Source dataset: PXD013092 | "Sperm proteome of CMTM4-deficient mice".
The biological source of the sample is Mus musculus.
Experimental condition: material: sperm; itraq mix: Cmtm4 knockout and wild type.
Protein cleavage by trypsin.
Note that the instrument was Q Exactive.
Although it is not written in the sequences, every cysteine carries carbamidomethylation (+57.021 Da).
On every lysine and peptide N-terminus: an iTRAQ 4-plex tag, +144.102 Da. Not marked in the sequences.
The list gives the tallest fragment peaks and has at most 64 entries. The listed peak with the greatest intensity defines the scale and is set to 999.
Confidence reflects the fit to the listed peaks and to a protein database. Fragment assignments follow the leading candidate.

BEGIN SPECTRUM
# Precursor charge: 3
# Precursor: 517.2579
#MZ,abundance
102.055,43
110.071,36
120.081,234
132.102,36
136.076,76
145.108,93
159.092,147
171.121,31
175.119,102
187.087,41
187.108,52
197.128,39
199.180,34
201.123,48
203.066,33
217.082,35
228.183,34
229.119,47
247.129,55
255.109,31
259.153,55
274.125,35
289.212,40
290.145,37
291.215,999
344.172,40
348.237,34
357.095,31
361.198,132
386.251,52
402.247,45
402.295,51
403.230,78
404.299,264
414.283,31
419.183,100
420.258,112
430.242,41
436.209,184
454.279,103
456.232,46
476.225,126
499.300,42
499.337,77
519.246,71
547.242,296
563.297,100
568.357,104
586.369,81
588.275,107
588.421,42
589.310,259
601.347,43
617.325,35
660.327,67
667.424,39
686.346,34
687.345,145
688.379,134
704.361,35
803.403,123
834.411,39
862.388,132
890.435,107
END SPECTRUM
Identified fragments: 547.242 is b3; 589.310 is y4; 159.092 is immonium W; 688.379 is y5; 862.388 is b6; 361.198 is y2; 476.225 is y3; 803.403 is y6; 890.435 is y7; 419.183 is b2; 145.108 is intact tag; 519.246 is a3; 660.327 is b4; 259.153 is b1; 187.087 is y1-H2O; 344.172 is y2-NH3
Suggested sequence: NCQLSDVLDRW
Estimated confidence: 0.99
Other candidates: none
Modified residues: only the fixed ones | Calculated monoisotopic mass: 1548.7477 Da | Precursor error: +2.7 ppm | Intensity explained: 32% | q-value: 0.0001 | Protein's organism: Mus musculus | Specificity: one end was not made by the enzyme | Stretches of unproven order: R10-W11